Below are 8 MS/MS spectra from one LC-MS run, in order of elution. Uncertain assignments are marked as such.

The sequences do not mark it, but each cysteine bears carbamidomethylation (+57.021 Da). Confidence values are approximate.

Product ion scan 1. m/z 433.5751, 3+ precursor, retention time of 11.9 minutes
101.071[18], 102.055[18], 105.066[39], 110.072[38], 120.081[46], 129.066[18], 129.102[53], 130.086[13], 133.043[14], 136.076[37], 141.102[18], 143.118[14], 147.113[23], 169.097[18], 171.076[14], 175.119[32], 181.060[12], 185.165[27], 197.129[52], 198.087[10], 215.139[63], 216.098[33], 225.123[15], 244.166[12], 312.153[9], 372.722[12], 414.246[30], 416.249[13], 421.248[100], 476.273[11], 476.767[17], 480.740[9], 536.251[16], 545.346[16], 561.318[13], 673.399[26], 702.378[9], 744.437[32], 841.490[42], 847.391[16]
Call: KNSQPGVKVADR
Estimated probability: 90%
Alternative assignments: n/a
Mods: none | Error: -5.2 ppm | Observed mass: 1297.703 Da
Identified fragments:
175.119	y1 +R
744.437	y7
372.722	y7^2+
841.490	y8 +P
421.248	y8^2+
476.273	y9-18^2+
476.767	y9-17^2+
101.071	Imm-Q

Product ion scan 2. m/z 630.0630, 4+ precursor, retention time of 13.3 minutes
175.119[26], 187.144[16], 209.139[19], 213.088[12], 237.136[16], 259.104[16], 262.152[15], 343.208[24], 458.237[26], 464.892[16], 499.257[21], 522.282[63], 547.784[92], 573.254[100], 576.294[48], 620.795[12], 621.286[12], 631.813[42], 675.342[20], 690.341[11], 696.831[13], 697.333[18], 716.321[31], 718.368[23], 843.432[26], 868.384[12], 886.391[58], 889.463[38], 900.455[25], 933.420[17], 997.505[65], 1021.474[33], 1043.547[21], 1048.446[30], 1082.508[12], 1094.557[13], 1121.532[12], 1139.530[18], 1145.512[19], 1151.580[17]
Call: GETGAPGLKGENGLPGENGAPGPMGPR
Estimated probability: 60%
Alternative assignments: something else (confidence 40%)
Observed mass: 2516.223 Da
Identified fragments:
175.119	y1 +R
1082.508	y11
1139.530	y12 +G
675.342	y14^2+ +LP
997.505	b11
499.257	b11^2+
718.368	b16^2+
1121.532	y12-18

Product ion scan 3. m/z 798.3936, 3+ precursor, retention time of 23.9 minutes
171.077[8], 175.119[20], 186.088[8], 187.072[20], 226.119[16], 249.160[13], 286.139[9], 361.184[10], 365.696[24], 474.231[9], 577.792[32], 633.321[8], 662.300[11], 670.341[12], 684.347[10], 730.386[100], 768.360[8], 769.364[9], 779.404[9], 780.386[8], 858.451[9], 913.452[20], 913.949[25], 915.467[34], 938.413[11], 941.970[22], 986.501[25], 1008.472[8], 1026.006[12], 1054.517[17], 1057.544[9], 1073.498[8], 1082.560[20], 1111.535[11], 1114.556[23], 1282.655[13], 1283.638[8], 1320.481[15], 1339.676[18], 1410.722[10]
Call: unidentified
Observed mass: 2392.159 Da

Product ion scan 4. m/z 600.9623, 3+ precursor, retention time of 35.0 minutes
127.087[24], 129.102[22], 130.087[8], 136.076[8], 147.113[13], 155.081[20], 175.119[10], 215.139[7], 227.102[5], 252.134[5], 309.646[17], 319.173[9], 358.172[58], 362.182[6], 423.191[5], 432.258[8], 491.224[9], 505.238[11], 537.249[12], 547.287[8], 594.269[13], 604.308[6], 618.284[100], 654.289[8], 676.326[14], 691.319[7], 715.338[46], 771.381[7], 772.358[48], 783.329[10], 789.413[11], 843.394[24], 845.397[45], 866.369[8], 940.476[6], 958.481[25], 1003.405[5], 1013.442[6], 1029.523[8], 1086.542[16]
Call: KEPFSQQAPPNTDWR
Estimated probability: 60%
Alternative assignments: GPPGPM(ox)GPPGLAGPPGESGR (confidence 5%); something else (confidence 35%)
Observed mass: 1799.865 Da
Identified fragments for the first candidate:
175.119	y1 +R
691.319	y5
772.358	y13^2+
715.338	y12-17^2+

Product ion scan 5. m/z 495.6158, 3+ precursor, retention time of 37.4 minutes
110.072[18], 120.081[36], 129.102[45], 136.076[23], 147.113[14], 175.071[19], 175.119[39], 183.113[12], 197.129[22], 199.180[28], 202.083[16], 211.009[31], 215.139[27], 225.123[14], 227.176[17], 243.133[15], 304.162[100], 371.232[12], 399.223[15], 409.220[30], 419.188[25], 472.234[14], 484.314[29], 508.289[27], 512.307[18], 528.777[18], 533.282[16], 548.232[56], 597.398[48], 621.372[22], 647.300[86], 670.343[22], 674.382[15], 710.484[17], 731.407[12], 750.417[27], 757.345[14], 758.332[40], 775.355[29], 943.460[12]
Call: LKEILLQVEDER
Estimated probability: 99%
Alternative assignments: n/a
Mods: none | Error: +0.6 ppm | Observed mass: 1483.826 Da
Identified fragments:
175.119	y1 +R
304.162	y2 +E
419.188	y3 +D
548.232	y4 +E
647.300	y5 +V
775.355	y6 +Q
371.232	b3 +LKE
484.314	b4 +I
597.398	b5 +L
710.484	b6 +L
757.345	y6-18
758.332	y6-17
199.180	int. IL-28
215.139	int. EI-28
225.123	int. EI-18
227.176	int. IL
243.133	int. EI

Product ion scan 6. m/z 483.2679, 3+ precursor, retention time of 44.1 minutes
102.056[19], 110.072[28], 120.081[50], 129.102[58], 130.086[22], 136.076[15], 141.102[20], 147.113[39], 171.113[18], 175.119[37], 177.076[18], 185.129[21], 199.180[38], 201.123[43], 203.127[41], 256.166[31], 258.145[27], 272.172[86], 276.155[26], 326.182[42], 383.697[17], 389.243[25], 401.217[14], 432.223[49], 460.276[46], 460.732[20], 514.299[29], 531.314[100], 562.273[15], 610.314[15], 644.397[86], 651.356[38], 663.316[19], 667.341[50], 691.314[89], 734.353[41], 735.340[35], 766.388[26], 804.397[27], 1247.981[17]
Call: KRIM(ox)VLDCQLR
Estimated probability: 80%
Alternative assignments: something else (confidence 20%)
Observed mass: 1446.782 Da
Identified fragments:
175.119	y1 +R
691.314	y5
804.397	y6 +L
644.397	b5
651.356	y10-18^2+

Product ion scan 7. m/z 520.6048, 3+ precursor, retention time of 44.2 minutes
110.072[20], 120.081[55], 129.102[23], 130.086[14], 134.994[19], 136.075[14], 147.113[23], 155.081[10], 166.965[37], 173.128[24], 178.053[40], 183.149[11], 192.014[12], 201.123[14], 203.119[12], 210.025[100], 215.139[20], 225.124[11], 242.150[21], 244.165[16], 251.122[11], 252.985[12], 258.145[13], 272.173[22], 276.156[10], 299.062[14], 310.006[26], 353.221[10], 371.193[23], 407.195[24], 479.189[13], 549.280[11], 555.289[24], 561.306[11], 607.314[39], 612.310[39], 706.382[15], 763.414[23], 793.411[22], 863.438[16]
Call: LQEIEGPSVSIMEK
Estimated probability: 99%
Alternative assignments: n/a
Mods: none | Error: +0.8 ppm | Observed mass: 1558.793 Da
Identified fragments:
147.113	y1 +K
276.156	y2 +E
407.195	y3 +M
607.314	y5 +SI
706.382	y6 +V
793.411	y7 +S
242.150	b2 +LQ
371.193	b3 +E
129.102	y1-18
130.086	y1-17
258.145	y2-18
225.124	b2-17

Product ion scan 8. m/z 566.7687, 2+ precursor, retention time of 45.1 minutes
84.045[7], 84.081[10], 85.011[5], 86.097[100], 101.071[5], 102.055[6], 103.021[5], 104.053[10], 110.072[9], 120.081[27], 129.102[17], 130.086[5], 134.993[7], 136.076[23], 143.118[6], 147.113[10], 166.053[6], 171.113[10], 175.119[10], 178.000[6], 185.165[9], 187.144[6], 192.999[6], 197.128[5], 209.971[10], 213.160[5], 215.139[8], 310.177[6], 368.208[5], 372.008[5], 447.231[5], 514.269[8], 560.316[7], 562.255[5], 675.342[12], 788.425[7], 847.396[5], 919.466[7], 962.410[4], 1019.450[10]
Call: LGDGFEGFYK
Estimated probability: 99%
Alternative assignments: n/a
Mods: none | Error: -0.7 ppm | Observed mass: 1131.523 Da
Identified fragments:
147.113	y1 +K
310.177	y2 +Y
514.269	y4 +GF
847.396	y7 +GFE
962.410	y8 +D
1019.450	y9 +G
171.113	b2 +LG
129.102	y1-18
130.086	y1-17
143.118	a2
84.045	Imm-E-18
84.081	Imm-K-17
86.097	Imm-L/I
102.055	Imm-E
120.081	Imm-F
136.076	Imm-Y

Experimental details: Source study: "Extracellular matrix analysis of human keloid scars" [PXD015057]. The sample was sourced from Homo sapiens. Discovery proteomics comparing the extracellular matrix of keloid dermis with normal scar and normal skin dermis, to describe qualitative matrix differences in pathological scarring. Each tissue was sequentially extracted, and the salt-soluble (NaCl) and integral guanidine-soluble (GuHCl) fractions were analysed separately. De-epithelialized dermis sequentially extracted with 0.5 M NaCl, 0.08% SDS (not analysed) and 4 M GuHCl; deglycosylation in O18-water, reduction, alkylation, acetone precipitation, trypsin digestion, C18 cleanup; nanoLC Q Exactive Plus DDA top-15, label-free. Conditions of this sample: material: dermis (de-epithelialized skin); extract: 0.5 M sodium chloride (loosely bound ECM fraction). Enzymatic digestion was performed using trypsin.